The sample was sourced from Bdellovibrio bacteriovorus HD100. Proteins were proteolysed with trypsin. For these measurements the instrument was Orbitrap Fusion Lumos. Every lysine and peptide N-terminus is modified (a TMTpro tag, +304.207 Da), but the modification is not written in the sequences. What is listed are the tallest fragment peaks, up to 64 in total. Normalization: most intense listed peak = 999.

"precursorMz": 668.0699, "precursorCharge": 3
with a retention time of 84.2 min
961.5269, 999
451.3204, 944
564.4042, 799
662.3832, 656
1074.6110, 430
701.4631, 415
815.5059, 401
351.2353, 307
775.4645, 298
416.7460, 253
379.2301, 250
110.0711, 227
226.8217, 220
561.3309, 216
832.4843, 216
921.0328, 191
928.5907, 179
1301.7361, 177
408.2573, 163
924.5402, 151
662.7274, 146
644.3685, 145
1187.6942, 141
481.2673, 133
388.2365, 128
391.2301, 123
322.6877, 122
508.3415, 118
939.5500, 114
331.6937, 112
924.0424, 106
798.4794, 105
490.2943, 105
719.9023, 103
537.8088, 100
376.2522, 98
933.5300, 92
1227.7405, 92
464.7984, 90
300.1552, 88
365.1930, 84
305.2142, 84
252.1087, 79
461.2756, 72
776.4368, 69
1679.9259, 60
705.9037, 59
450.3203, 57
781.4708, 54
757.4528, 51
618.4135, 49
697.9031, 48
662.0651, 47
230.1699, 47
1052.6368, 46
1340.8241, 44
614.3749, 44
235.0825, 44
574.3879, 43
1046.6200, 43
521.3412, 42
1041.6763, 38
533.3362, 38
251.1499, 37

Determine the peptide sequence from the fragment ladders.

With m/z 668.0699 and charge 3+, the precursor has a neutral mass of 2001.188 Da.

y series read C-terminus first; origin at water plus a proton (19.018):
y1 451.3204: +432.3026 = K(+304.21)
y2 564.4042: +113.0838 = L/I
y3 701.4631: +137.0589 = H
y4 815.5059: +114.0428 = N
y5 928.5907: +113.0848 = L/I
y6 1041.6763: +113.0856 = L/I
y? 1227.7405: +186.0642 = maybe W, or A + D, or E + G; order not shown
y? 1340.8241: +113.0836 = L/I
Last y ion to whole peptide (MH+): 661.37 = an open gap

Beginning at a proton (1.007), read the b ions from the N-terminus:
b1 376.2522: +375.2449 = A with the terminal +304.21
b2 490.2943: +114.0421 = N
b3 561.3309: +71.0366 = A
b4 662.3832: +101.0523 = T
b5 775.4645: +113.0813 = L/I
b6 832.4843: +57.0198 = G
b7 961.5269: +129.0426 = E
b8 1074.6110: +113.0841 = L/I
b9 1187.6942: +113.0832 = L/I
b10 1301.7361: +114.0419 = N
Between the last b ion and the whole peptide (MH+ - H2O): 682.45 = an open gap

The peptide comes out as ANATLGEIINHLK, calculated mass 2001.187 Da. The mass differences alone cannot distinguish L from I.

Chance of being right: 0.99
Marked peaks:
  110.0711 imm. H
  251.1499 internal HL
  252.1087 internal NH
  300.1552 internal LGE
  305.2142 tag ion
  351.2353 y3^2
  365.1930 internal INH
  376.2522 b1
  408.2573 y4^2
  451.3204 y1
  464.7984 y5^2
  490.2943 b2
  521.3412 y6^2
  533.3362 a3
  561.3309 b3
  564.4042 y2
  614.3749 y8^2
  644.3685 b4-H2O
  662.0651 prec-H2O^3
  662.3832 b4
  701.4631 y3
  719.9023 b11^2
  757.4528 b5-H2O
  775.4645 b5
  798.4794 y4-NH3
  815.5059 y4
  832.4843 b6
  928.5907 y5
  933.5300 a7
  961.5269 b7
  1041.6763 y6
  1046.6200 a8
  1074.6110 b8
  1187.6942 b9
  1227.7405 y8
  1301.7361 b10
  1340.8241 y9